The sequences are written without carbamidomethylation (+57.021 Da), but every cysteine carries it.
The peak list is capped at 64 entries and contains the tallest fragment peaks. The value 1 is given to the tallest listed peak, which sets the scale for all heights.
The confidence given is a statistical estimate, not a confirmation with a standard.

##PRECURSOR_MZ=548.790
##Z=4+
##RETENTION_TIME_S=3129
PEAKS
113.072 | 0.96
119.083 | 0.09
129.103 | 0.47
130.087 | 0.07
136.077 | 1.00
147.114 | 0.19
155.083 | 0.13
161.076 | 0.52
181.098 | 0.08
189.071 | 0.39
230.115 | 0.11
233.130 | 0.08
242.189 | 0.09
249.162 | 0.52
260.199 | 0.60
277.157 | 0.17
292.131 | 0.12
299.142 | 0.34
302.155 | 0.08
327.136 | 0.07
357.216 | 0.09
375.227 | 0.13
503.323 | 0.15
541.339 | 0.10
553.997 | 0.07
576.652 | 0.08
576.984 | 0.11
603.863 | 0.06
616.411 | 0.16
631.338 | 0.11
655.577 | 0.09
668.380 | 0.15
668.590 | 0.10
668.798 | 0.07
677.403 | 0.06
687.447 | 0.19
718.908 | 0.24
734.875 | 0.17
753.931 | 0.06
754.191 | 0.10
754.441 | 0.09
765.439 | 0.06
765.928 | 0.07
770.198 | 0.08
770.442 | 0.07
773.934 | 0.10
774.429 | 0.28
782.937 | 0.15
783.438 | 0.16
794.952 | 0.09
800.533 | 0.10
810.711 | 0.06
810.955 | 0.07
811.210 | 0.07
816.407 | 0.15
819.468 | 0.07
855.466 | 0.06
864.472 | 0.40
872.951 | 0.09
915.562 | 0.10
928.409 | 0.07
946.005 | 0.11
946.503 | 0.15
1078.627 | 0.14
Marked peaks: y1-H2O (129.103), y1-NH3 (130.087), immonium Y (136.077), y1 (147.114), a2 (161.076), b2 (189.071), int QT (230.115), y2-H2O (242.189), int LY-CO (249.162), y2 (260.199), int LY (277.157), int YQ (292.131), int YY-CO (299.142), b3 (302.155), int YY (327.136), y3-H2O (357.216), y3 (375.227), y4 (503.323), y14+++ (576.652), y14+++ 13C (576.984), y10++ (603.863), y5 (616.411), y11++ (668.380), y6 (687.447), y12++ (718.908), y13-H2O++ (773.934), y13-NH3++ (774.429), y13++ (782.937), y13++ 13C (783.438), y7 (800.533), y14-H2O++ (855.466), y14++ (864.472), y8 (915.562), y15++ (946.005), y15++ 13C (946.503), y9 (1078.627)
Sequence: GMLYYQTEKYDLAIKDLK, 90%
Intensity explained: 71% | Protein: Neutrophil cytosol factor 2 (NCF2, P19878) | Position in protein: 78-95 | Organism: Homo sapiens | Neutral mass: 2191.131 Da | Order not shown by the fragments: G1-M2

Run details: Sample origin: Homo sapiens. For digestion, trypsin was used. Fragmentation method: HCD.